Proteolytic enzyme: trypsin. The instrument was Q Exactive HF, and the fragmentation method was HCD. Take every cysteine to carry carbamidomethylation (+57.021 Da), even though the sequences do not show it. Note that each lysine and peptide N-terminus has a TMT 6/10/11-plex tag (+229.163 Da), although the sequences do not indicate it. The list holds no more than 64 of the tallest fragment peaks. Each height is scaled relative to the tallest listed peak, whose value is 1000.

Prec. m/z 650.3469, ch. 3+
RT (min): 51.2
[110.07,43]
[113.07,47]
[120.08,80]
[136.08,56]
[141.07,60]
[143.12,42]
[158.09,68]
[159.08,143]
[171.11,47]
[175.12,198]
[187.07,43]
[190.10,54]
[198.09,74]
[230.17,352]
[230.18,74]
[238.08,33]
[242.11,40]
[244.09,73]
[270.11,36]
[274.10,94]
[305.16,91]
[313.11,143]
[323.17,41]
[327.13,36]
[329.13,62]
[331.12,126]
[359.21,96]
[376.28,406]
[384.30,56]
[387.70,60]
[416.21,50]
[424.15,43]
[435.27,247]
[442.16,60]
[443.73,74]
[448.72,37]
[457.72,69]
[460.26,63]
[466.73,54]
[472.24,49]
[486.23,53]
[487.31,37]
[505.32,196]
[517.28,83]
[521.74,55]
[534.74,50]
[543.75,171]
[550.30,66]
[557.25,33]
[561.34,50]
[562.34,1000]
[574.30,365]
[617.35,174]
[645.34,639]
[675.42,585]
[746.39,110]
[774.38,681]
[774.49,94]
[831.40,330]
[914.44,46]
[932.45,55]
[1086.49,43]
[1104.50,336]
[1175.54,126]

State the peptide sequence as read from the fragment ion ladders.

Precursor record: m/z 650.3469 | charge 3+ | neutral mass 1948.019 Da.

y series, C-terminal end first, starting from the mass of water plus a proton (19.018):
y1 376.28: +357.26 = K(+229.16)
y2 505.32: +129.04 = E
y3 562.34: +57.02 = G
y4 675.42: +113.08 = L/I
y5 774.49: +99.07 = V
Intact peptide (MH+) less the final y ion: 1174.54 = a gap of unknown composition

From a start of one proton (1.007), the b ions read from the N-terminal end:
b1 359.21: +358.20 = E with the terminal +229.16
b2 460.26: +101.05 = T
b3 517.28: +57.02 = G
b4 574.30: +57.02 = G
b5 645.34: +71.04 = A
b6 774.38: +129.04 = E
b7 831.40: +57.02 = G
b8 932.45: +101.05 = T
b10 1104.50: +172.05 = a gap, perhaps D + G
b11 1175.54: +71.04 = A

Together the steps give ETGGAEGT[172.05]AVLGEK, with each open stretch written as its mass. Leu and Ile weigh the same, so both are written L.

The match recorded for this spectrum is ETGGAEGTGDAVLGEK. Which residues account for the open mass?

GD weighs 172.048, for the gap of 172.05.
The whole peptide comes to 1948.015 Da, against 1948.019 measured.

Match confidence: firm
Assigned peaks: y3 at 562.34 | b6 at 774.38 | b5 at 645.34 | y4 at 675.42 | y1 at 376.28 | b4 at 574.30 | cleaved tag at 230.17 | b10 at 1104.50 | b7 at 831.40 | y2 at 505.32 | a5 at 617.35 | TG internal at 159.08 | GTGD internal at 331.12 | b11 at 1175.54 | a6 at 746.39 | b1 at 359.21 | TGD internal at 274.10 | y5 at 774.49 | b3 at 517.28 | GDA internal at 244.09 | b2 at 460.26 | TG-H2O internal at 141.07 | b8 at 932.45 | AV internal at 171.11 | b8-H2O at 914.44 | EG internal at 187.07 | b10-H2O at 1086.49 | AV-CO internal at 143.12 | y2-H2O at 487.31